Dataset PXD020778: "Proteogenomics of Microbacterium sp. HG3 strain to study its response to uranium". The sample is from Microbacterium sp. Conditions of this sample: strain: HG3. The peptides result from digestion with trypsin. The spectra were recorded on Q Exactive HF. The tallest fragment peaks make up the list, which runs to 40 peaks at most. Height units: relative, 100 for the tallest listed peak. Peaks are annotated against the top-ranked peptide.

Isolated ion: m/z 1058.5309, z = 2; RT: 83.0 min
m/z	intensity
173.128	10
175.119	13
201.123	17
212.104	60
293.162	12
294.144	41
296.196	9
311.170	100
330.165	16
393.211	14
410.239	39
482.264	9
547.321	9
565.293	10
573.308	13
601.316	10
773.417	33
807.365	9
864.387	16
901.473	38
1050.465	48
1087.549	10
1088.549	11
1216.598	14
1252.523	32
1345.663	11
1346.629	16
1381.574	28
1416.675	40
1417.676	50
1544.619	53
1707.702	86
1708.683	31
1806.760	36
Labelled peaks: 175.119 y1; 547.321 y5; 773.417 y7; 901.473 y9; 1087.549 y10; 1216.598 y11; 1416.675 y13; 201.123 b2; 330.165 b3; 601.316 b6; 482.264 b5-H2O; 173.128 a2; 1088.549 y10 isotope; 1417.676 y13 isotope
Candidate sequences:
- TVEVATVAEEWGAPEASTIR, probability 99%
Elemental formula: C92H146N24O33
Calculated monoisotopic mass: 2115.0484 Da
Backbone bonds with an ion: 10 of 19
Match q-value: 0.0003
Stretches of unproven order: T1-V2, V4-T6, A8-E9, G12-A13, P14-E15, A16-I19
Likely interfering peptide: NPVVYYESDWGSEEWTR [z=2] - 212.104 b2; 311.170 b3; 410.239 b4; 807.365 y6; 864.387 y7; 1050.465 y8; 1252.523 y10; 1381.574 y11; 1544.619 y12; 1707.702 y13; 1806.760 y14